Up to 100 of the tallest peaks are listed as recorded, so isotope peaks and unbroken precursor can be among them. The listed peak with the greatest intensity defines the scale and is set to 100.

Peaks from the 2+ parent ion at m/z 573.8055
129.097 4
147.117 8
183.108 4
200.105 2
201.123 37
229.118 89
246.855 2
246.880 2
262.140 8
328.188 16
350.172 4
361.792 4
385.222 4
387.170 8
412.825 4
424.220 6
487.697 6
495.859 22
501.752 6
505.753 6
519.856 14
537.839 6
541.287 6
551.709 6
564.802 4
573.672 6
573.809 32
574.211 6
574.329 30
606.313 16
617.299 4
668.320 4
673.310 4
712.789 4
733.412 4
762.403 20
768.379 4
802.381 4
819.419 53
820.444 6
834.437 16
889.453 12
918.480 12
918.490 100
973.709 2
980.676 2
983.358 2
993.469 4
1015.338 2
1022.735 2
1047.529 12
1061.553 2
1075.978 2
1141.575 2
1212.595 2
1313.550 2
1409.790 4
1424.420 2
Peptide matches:
- VEVGGVSSGIDK | 99%
Chemical formula: C48H83N13O19
Calculated monoisotopic mass: 1145.5928 Da
Precursor mass error: +3.2 ppm
Share of listed intensity explained: 60%
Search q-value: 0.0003
Source protein: 6-phosphogluconate dehydrogenase, decarboxylating (CEY00_Acc20070, A0A2R6Q8J4)
Protein's organism: Actinidia chinensis
Observed mass: 1145.596 Da
Order not fixed by the main ion series: G5-V6, S7-I10, D11-K12
Assignments: 918.490 = y10, 229.118 = b2, 819.419 = y9, 201.123 = a2, 573.809 = prec^2, 762.403 = y8, 606.313 = y6, 328.188 = b3, 1047.529 = y11, 262.140 = y2, 424.220 = b5-H2O, 564.802 = prec-H2O^2

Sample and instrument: The biological source of the sample is Actinidia chinensis. Sample conditions: material: extracellular vesicles from pollen; treatment: germinated pollen; medium: germination medium (10% sucrose, boric acid, calcium nitrate). Digested with trypsin. Spectrometer: TripleTOF 6600.